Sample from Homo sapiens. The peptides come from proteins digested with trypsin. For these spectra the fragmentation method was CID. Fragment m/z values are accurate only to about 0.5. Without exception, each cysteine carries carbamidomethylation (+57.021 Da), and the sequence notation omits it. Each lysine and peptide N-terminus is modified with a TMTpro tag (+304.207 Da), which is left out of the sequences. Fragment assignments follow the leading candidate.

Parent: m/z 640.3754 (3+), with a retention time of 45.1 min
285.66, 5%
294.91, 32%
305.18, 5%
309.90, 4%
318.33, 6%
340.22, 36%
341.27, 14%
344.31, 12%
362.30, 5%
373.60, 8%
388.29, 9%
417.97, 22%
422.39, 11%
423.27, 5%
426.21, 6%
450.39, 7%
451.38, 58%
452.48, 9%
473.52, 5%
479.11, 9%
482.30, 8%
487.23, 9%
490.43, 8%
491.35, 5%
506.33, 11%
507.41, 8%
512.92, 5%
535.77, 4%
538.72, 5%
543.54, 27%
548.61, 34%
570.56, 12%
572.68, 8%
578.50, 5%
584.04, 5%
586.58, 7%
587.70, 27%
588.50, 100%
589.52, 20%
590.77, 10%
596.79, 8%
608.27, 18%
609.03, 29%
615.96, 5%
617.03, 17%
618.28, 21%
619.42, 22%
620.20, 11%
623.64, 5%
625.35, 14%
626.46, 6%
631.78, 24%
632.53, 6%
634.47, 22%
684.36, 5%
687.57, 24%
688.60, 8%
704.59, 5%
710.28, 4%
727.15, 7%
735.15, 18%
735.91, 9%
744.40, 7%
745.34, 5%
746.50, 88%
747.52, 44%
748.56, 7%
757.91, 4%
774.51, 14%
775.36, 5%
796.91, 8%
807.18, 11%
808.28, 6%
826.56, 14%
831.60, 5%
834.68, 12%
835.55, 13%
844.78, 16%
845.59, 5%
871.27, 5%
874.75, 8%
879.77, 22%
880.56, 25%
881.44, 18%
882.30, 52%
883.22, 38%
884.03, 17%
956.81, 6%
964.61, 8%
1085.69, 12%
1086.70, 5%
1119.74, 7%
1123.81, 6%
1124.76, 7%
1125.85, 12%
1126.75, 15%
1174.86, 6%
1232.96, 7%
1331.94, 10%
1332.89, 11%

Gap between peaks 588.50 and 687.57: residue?
Taking the difference yields 99.07, in agreement with valine (V), residue mass 99.07.

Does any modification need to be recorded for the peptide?
No, none to report.

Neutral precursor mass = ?
Using (m/z − 1.00728) × 3, the mass is 1918.104 Da.

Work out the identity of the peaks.
451.38,y_1+ +K
588.50,y_2+ +H
294.91,y_2++
687.57,y_3+ +V
344.31,y_3++
834.68,y_4+ +F
417.97,y_4++
482.30,y_5++ +E
587.70,y_7++ +PL
362.30,b_1+ +G
490.43,b_2+ +Q
618.28,b_3+ +Q
746.50,b_4+ +Q
422.39,b_5++ +P
479.11,b_6++ +L
1085.69,b_7+ +E
543.54,b_7++
617.03,b_8++ +F
1331.94,b_9+ +V
735.15,b_10++ +H
826.56,b_5-NH3+
634.47,p-H2O+++
452.48,y_1+ isotope
589.52,y_2+ isotope
688.60,y_3+ isotope
747.52,b_4+ isotope
1086.70,b_7+ isotope

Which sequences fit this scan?
GQQQPLEFVHK [near certain, 99%]

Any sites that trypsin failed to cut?
Count: 0.